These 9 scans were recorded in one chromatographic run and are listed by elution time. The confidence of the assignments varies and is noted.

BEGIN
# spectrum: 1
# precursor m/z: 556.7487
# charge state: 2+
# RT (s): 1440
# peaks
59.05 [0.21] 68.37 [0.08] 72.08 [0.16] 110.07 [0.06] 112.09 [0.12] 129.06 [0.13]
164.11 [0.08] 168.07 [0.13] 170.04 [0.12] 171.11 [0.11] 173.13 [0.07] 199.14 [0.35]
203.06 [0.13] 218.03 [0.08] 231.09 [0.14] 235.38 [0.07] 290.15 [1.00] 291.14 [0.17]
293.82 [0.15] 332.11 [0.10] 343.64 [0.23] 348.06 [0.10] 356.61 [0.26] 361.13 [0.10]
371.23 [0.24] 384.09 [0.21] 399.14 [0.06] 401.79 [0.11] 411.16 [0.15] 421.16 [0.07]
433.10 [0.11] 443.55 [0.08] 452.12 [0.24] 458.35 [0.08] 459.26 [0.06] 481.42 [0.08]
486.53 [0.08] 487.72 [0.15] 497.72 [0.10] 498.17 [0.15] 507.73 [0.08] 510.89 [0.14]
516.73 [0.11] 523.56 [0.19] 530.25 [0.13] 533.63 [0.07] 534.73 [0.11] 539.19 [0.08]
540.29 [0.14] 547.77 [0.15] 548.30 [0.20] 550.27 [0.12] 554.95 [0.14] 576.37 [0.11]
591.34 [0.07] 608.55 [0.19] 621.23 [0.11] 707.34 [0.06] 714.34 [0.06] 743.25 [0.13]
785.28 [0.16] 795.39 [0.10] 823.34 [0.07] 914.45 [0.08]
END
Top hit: no peptide assigned

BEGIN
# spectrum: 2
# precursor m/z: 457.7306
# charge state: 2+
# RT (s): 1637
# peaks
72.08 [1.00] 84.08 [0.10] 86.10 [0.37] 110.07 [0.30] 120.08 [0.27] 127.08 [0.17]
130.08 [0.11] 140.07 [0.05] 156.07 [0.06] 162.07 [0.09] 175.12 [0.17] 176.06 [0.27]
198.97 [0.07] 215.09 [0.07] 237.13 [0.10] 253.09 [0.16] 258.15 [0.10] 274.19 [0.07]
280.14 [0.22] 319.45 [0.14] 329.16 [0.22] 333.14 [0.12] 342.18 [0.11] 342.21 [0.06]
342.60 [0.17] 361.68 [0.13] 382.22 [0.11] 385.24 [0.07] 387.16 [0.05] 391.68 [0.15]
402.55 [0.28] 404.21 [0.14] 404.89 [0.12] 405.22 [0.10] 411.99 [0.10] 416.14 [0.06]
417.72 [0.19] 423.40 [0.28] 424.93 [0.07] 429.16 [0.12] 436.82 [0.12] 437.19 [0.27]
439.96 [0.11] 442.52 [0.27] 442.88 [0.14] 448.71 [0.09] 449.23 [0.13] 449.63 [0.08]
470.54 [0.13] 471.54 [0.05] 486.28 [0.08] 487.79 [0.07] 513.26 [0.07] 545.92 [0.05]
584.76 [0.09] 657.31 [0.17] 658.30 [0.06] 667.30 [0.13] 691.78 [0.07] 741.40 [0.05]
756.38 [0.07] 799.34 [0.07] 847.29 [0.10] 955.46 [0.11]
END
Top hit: TGVHDMVR (0.60)
Identified fragments: 72.08 immonium V, 110.07 immonium H, 329.16 y5++, 175.12 y1+, 657.31 y5+, 405.22 y3+, 258.15 b3+, 756.38 y6+, 274.19 y2+

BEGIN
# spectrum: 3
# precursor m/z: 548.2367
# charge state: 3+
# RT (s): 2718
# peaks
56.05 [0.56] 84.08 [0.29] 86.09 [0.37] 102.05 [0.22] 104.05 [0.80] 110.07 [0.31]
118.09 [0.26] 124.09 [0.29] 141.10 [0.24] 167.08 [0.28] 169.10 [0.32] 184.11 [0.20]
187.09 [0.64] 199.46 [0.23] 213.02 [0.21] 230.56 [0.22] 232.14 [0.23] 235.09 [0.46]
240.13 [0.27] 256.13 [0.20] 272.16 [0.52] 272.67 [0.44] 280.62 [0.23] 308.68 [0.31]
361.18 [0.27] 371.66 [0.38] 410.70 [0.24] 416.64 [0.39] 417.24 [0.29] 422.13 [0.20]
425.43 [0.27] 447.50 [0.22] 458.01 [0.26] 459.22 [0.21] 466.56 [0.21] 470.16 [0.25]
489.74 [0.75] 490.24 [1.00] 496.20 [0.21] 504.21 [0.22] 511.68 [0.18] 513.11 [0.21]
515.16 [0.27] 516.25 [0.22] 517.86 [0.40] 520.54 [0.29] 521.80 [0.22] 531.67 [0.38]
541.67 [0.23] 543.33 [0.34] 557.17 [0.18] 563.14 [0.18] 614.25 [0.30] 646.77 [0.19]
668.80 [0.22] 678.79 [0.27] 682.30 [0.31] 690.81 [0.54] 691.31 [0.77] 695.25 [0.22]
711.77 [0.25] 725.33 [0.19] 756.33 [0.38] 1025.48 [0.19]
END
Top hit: unknown

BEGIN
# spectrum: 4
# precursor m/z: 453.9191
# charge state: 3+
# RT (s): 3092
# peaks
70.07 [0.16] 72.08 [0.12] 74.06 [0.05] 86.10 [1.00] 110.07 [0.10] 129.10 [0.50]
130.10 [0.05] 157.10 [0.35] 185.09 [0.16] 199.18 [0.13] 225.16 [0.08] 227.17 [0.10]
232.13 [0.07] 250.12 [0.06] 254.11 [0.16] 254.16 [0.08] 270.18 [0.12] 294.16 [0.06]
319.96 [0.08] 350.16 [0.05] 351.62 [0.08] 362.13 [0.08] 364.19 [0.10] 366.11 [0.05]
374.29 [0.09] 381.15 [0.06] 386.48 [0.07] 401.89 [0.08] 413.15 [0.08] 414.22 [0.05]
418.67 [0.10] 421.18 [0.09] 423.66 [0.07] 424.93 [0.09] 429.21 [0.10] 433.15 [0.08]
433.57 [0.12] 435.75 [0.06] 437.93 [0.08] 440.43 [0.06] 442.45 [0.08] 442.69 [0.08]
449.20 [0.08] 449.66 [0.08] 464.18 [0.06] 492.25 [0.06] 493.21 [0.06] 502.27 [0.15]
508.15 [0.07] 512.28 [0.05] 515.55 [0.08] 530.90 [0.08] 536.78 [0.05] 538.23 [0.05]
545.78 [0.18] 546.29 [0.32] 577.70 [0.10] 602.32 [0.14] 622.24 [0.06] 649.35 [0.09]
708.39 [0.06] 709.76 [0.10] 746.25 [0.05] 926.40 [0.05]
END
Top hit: (+43.01)-LISPSAVHHIDK (0.90)
Modified residues: carbamylation on the N-terminus | Error: +3.5 ppm | Cleavages seen: 5 of 11
Identified fragments: 86.10 immonium L/I, 129.10 a1+, 157.10 b1+, 545.78 y10++, 70.07 immonium P, 185.09 int(SP), 502.27 y9++, 602.32 y11++, 72.08 immonium V, 270.18 b2+, 110.07 immonium H, 401.89 y11+++, 512.28 y4+, 536.78 y10-H2O++, 74.06 y1++

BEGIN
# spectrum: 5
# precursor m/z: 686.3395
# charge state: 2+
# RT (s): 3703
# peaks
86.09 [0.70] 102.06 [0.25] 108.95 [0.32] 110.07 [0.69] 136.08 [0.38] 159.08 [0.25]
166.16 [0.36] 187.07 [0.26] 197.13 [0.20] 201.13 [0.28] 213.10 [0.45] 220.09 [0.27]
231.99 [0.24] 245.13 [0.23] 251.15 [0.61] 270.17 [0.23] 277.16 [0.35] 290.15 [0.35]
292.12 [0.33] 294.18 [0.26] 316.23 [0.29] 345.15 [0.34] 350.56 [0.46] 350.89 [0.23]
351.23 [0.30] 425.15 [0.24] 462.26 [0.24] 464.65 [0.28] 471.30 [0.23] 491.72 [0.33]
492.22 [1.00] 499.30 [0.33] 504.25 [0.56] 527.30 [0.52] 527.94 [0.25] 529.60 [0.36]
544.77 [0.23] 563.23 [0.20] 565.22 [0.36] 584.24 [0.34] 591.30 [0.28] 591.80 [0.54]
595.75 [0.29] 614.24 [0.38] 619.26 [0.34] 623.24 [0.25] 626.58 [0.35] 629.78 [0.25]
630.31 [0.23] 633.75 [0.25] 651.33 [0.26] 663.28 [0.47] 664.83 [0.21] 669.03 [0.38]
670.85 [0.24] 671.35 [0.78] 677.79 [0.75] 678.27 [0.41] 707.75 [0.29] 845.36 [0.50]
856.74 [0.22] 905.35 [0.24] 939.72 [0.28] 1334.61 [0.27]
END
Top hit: LYLHPEDAEER (0.90)
Modified residues: none | Error: +13.0 ppm | Cleavages seen: 6 of 10
Identified fragments: 86.09 immonium L/I, 110.07 immonium H, 504.25 y4+, 527.30 b4+, 845.36 y7+, 136.08 immonium Y, 277.16 b2+, 619.26 y5+, 491.72 y8++, 629.78 y10++, 102.06 immonium E

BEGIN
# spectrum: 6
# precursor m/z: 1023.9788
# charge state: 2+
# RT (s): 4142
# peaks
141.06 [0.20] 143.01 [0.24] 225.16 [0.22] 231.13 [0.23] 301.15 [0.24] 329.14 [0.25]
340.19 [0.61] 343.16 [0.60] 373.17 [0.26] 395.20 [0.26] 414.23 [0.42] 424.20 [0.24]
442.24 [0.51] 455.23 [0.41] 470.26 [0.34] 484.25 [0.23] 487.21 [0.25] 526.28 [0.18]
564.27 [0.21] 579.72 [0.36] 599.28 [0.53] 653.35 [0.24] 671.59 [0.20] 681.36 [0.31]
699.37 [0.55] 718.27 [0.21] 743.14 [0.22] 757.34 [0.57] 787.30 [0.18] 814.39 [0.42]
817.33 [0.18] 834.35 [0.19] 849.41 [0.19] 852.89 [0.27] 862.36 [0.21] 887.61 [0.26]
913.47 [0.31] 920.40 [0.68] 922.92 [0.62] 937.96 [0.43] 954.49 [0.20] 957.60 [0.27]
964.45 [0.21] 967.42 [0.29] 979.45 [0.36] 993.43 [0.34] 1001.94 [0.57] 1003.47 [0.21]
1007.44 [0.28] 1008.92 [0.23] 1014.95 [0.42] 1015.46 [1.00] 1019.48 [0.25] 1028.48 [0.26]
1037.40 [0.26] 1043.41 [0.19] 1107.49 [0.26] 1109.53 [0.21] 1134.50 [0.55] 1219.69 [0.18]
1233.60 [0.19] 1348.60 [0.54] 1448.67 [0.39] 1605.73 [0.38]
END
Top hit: LGGDVGTVDVDVYSADGSHIA (0.90)
Modified residues: none | Error: -5.4 ppm | Cleavages seen: 13 of 20
Identified fragments: 1015.46 parent-NH3++, 920.40 y9+, 922.92 b19++, 340.19 y3+, 343.16 b4+, 757.34 y8+, 699.37 b8+, 1134.50 y11+, 1348.60 y13+, 599.28 y6+, 442.24 b5+, 814.39 b9+, 414.23 a5+, 1448.67 b15+, 1605.73 y16+, 979.45 b20++, 913.47 b10+, 681.36 b8-H2O+, 852.89 y17++, 1028.48 b11+, 395.20 int(GSHI), 1019.48 y10+, 484.25 y5+, 1109.53 b12-H2O+, 1233.60 y12+

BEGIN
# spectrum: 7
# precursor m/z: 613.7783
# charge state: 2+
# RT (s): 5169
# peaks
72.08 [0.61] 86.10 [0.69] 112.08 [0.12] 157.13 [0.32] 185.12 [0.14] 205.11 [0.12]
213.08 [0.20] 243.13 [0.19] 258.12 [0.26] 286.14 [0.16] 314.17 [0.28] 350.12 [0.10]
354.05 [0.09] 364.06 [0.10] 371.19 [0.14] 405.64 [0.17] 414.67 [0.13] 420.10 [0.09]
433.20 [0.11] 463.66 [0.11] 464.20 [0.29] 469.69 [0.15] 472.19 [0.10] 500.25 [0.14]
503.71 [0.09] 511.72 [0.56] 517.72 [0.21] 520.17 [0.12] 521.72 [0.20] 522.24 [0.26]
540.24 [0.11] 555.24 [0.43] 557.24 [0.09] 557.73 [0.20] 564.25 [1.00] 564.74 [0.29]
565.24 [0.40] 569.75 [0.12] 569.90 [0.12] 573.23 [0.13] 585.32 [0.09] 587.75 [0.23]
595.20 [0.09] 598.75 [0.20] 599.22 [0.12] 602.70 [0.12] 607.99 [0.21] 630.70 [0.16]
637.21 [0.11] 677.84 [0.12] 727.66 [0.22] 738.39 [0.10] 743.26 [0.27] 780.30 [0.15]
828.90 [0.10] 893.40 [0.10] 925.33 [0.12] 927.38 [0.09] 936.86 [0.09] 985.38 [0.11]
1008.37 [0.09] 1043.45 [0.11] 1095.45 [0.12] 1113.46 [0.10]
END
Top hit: IADALEELESV with a calcium ion in place of two protons (+37.947 Da) (unlocalised) (0.75)
Identified fragments: 86.10 immonium L/I, 72.08 immonium V, 157.13 a2+, 743.26 y6+, 780.30 b7+, 371.19 b4+, 185.12 b2+, 205.11 y2+, 1095.45 y10-H2O+, 1113.46 y10+, 893.40 b8+, 927.38 y8+

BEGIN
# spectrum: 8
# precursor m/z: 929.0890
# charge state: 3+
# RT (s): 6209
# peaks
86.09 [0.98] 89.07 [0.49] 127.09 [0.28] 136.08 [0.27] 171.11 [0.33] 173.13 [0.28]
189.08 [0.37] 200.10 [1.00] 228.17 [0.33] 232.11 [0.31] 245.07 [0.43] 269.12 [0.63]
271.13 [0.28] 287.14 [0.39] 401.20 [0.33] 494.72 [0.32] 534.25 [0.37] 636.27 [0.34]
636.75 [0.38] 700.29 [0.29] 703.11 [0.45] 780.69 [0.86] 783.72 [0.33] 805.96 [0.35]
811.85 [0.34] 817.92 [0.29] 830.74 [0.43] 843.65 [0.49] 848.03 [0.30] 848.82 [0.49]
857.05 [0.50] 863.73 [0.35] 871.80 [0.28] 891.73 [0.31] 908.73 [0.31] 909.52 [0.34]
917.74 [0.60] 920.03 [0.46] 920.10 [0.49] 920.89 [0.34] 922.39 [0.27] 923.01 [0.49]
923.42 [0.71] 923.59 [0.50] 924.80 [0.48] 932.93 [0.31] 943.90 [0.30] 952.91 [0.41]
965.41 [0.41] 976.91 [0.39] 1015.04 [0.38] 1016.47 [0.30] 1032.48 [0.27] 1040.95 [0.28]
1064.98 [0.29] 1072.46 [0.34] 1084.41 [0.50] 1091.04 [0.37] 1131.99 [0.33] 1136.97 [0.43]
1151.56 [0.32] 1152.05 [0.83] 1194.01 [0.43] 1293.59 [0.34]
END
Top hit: no reliable match

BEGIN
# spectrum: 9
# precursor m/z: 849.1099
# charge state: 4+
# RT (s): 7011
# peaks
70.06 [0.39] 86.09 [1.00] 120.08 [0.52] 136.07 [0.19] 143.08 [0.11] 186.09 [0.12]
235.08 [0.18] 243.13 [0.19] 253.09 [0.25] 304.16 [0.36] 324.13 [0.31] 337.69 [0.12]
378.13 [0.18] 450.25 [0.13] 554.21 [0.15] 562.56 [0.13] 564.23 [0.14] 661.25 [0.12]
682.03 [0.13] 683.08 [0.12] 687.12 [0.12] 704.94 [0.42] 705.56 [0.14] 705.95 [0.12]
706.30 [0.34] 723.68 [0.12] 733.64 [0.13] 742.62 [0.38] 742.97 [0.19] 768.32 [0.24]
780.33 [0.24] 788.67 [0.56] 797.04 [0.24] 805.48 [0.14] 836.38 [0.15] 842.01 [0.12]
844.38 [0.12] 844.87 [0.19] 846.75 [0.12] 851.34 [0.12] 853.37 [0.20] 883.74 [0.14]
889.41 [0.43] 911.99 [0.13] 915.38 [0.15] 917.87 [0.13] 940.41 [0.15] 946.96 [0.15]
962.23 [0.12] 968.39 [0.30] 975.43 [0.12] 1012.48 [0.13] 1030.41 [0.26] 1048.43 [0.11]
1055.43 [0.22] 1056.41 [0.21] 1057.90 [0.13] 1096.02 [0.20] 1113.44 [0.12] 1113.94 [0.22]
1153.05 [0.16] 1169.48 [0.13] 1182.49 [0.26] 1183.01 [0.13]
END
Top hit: DHAETVDFDPDSDAPAIYDLLSDFDATDER plus a potassium ion in place of a proton (+37.956 Da), site not determined (0.40)
Identified fragments: 86.09 immonium L/I, 120.08 immonium F, 70.06 immonium P, 304.16 y2+, 706.30 y6+, 324.13 b3+, 968.39 y8+, 1030.41 b9+, 1182.49 y21++, 253.09 b2+, 768.32 b7+, 1055.43 y9+, 1113.94 b20++ isotope, 853.37 y7+, 136.07 immonium Y, 378.13 int(DFD), 915.38 b8+, 554.21 b5+, 564.23 b10++, 975.43 y17++, 1113.44 b20++

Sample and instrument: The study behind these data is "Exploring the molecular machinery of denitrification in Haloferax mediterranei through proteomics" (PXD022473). Species of origin: Haloferax mediterranei ATCC 33500. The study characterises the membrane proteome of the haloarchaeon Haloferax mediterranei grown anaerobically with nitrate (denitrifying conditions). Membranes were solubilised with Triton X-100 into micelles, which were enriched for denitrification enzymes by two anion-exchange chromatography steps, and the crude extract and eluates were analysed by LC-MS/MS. Sample conditions: strain: R-4 (ATCC 33500); material: membrane fraction (detergent micelles); genotype: wild type; treatment: anaerobic with 50 mM nitrate (denitrifying); time: 6 days anaerobic incubation; medium: 20% salt water with 0.5% yeast extract; extract: Triton X-100 solubilised membrane proteins; method: reversed-phase peptide LC, positive ESI QTOF, Auto MS/MS. The proteins had been digested by trypsin. Tandem mass spectra were obtained by CID.